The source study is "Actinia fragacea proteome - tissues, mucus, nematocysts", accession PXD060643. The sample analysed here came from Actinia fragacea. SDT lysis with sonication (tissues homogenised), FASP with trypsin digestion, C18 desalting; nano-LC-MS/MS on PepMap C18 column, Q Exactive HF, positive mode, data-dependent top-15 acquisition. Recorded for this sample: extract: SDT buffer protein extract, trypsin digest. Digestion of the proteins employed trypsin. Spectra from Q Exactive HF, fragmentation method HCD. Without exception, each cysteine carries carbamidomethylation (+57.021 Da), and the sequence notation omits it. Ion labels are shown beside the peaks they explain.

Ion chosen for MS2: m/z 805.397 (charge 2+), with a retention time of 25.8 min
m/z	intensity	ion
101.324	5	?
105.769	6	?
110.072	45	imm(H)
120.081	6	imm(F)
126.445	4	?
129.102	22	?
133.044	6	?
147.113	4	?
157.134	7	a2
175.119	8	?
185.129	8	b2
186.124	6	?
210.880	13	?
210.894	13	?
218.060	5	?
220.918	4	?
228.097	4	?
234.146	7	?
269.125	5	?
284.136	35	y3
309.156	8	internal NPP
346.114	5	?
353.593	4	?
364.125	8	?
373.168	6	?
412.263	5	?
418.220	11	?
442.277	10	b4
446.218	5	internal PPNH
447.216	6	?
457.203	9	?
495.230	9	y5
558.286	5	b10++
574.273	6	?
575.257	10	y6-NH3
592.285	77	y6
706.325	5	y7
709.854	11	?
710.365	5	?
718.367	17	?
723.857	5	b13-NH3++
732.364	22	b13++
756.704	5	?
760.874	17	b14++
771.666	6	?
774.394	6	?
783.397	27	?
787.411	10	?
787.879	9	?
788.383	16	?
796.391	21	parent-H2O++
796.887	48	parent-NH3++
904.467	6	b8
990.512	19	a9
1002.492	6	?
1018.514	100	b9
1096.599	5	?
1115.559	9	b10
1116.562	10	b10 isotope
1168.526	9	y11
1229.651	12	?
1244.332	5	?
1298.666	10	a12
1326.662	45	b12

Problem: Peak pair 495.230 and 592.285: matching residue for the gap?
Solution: Observed difference: 97.055. Matching residue: proline (P). Residue mass: 97.053.

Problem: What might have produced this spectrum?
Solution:
* AITRPMFSNPPNHGA | 0.99